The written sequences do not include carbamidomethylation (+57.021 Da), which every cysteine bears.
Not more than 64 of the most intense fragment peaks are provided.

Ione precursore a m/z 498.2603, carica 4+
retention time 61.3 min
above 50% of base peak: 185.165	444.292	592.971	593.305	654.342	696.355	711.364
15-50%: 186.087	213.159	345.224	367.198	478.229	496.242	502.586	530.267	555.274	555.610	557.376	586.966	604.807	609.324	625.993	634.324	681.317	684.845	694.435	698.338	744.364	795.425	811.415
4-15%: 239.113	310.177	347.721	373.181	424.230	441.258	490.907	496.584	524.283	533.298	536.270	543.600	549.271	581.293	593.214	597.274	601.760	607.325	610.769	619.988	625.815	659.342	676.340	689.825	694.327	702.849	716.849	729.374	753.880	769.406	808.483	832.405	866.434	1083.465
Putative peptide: LVLGTHTSDEQNHLVVAR at M+1
Match probability: 90%
Intensity explained: 51%
Cleavages seen: 13 of 17
Precursor neutral mass: 1989.012 Da (M+1 peak)
Explained peaks: 185.165 (a2+) | 213.159 (b2+) | 239.113 (internal TH) | 345.224 (y3+) | 347.721 (y6++) | 444.292 (y4+) | 478.229 (b13+++) | 502.586 (y13+++) | 524.283 (y9-H2O++) | 533.298 (y9++) | 536.270 (y14+++) | 555.274 (y15+++) | 555.610 (y15+++ isotope) | 557.376 (y5+) | 592.971 (y16+++) | 593.305 (y16+++ isotope) | 625.815 (y11-NH3++) | 625.993 (y17+++) | 634.324 (y11++) | 676.340 (y12-NH3++) | 684.845 (y12++) | 694.435 (y6+) | 716.849 (b13++) | 744.364 (y13-H2O++) | 808.483 (y7+) | 832.405 (y15++)

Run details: The sample was prepared from Homo sapiens. Sample details: material: cell lysate tryptic digest; method: 1D RP UHPLC-MS/MS, 240 min gradient. Fragmentation method: HCD.